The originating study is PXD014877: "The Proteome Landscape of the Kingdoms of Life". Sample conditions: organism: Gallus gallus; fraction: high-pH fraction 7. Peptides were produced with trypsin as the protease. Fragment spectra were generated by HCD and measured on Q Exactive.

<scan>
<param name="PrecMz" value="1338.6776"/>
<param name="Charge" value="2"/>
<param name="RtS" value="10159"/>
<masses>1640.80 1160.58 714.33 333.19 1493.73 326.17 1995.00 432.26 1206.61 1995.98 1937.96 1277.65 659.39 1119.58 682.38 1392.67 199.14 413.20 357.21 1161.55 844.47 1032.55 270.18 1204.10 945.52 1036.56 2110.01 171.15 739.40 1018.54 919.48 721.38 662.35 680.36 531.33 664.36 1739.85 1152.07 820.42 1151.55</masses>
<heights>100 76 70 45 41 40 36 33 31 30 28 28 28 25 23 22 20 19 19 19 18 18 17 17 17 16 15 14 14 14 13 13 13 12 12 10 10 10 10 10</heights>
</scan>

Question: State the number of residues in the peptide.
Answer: 27 amino acid residues.

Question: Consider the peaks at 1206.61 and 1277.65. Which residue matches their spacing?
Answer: The residue mass of alanine (A) is 71.04, which matches the gap of 71.04.

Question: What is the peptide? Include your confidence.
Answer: VVASPLDGPTVFTDASSSTGQGAVVWK (prob. 99%)

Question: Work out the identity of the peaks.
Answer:
- y16, 1640.80
- y23 2+, 1160.58
- y2, 333.19
- y15, 1493.73
- int PLD, 326.17
- y20, 1995.00
- y3, 432.26
- y12, 1206.61
- y19, 1937.96
- y13, 1277.65
- y6, 659.39
- y11, 1119.58
- b7, 682.38
- y14, 1392.67
- b2, 199.14
- int SPLD, 413.20
- b4, 357.21
- y8, 844.47
- y10, 1032.55
- b3, 270.18
- y24 2+, 1204.10
- y9, 945.52
- b11, 1036.56
- y21, 2110.01
- a2, 171.15
- b8, 739.40
- b10-H2O, 919.48
- b8-H2O, 721.38
- y4, 531.33
- y17, 1739.85
- y23-NH3 2+, 1152.07

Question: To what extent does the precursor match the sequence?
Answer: The deviation from the calculated m/z of 1338.6794 is -1.3 ppm.

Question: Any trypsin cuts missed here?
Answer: None were missed.

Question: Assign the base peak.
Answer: Identity of m/z 1640.80: y16 - the last 16 residues (FTDASSSTGQGAVVWK), charge 1+.

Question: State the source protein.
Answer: Uncharacterized protein (LOC121107320, A0A8V0ZW20, Gallus gallus), residues 288 to 314 (other genes whose proteins hold it: 4).